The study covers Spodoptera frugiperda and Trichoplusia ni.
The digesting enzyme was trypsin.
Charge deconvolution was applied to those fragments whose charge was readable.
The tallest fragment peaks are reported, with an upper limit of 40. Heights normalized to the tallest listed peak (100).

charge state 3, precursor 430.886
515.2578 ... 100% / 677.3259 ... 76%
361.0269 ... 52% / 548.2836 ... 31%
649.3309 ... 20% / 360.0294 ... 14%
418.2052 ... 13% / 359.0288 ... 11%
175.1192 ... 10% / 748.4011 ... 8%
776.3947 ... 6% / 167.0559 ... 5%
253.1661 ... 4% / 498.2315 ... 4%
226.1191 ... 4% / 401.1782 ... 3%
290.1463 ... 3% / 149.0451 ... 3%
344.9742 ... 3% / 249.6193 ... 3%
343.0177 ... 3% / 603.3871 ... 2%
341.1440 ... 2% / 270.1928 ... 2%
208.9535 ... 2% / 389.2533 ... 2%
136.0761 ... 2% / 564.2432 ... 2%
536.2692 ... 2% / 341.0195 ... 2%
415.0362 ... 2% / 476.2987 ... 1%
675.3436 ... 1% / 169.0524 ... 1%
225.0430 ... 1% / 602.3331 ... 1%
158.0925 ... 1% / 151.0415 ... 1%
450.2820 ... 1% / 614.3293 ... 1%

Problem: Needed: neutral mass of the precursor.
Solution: The value is 1289.636 Da, the product of (m/z − 1.00728) and 3.

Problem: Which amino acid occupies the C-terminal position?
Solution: That is arginine (R).

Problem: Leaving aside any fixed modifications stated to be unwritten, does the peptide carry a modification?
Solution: Negative.

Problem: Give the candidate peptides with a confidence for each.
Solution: IRYDEVPQDR (near certain)

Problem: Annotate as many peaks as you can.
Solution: Imm-Y at 136.0761, y1-17 at 158.0925, y1 at 175.1192, internal PQ at 226.1191, y4-17(2+) at 249.6193, b2-17 at 253.1661, b2 at 270.1928, y2 at 290.1463, internal PQD at 341.1440, y3-17 at 401.1782, y3 at 418.2052, y4-17 at 498.2315, y4 at 515.2578, b4 at 548.2836, internal RYDE at 564.2432, y5 at 614.3293, a5 at 649.3309, b5 at 677.3259, a6 at 748.4011, b6 at 776.3947

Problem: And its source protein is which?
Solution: Elongation factor G, mitochondrial (LOC113501033, A0A7E5WAX9, Trichoplusia ni), residues 229 to 238.

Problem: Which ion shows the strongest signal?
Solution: The ion at m/z 515.2578 is y4, corresponding to the last 4 residues (PQDR), charge 1+.

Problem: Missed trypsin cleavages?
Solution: The sequence shows 1: after R2.

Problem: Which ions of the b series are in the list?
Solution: b2, b4, b5 and b6.